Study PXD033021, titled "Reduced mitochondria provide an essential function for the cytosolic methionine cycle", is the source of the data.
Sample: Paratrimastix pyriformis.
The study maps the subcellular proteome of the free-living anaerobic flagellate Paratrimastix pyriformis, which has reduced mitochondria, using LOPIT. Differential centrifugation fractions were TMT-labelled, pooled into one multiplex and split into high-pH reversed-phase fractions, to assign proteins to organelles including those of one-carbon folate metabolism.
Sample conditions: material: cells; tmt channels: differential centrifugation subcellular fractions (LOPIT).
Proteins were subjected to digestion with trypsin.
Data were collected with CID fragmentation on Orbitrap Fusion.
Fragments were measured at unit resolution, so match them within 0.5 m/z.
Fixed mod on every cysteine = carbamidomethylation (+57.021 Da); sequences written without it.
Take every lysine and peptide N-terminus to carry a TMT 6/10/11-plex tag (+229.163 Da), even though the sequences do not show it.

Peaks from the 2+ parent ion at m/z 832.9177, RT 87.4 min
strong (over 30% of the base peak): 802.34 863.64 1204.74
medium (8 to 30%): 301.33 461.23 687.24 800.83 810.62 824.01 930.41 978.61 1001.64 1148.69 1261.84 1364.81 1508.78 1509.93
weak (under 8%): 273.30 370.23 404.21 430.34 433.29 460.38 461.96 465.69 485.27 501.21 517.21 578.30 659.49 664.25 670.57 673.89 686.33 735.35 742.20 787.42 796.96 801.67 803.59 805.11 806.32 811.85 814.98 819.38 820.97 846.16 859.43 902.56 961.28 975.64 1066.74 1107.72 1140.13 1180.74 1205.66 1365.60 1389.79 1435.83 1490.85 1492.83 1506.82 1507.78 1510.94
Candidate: ACPEN(+0.98)GAAFLQTR
Match confidence: 0.99
PTMs: deamidation on N5 | Calculated monoisotopic mass: 1663.8191 Da | Intensity explained: 71% | Backbone bonds with an ion: 12 of 12 | Source protein: Uncharacterized protein (PAPYR_10154, A0ABQ8U6N1) | Species: Paratrimastix pyriformis | Order not shown by the fragments: none
Identified fragments: 273.30: a1+ | 301.33: b1+ | 433.29: a2+ | 461.23: b2+ | 687.24: b4+ | 735.35: y6+ | 802.34: b5+ | 824.01: parent-H2O++ | 859.43: b6+ | 863.64: y8+ | 930.41: b7+ | 978.61: y9+ | 1001.64: b8+ | 1107.72: y10+ | 1148.69: b9+ | 1204.74: y11+ | 1205.66: y11+ M+1 | 1261.84: b10+ | 1364.81: y12+ | 1389.79: b11+ | 1490.85: b12+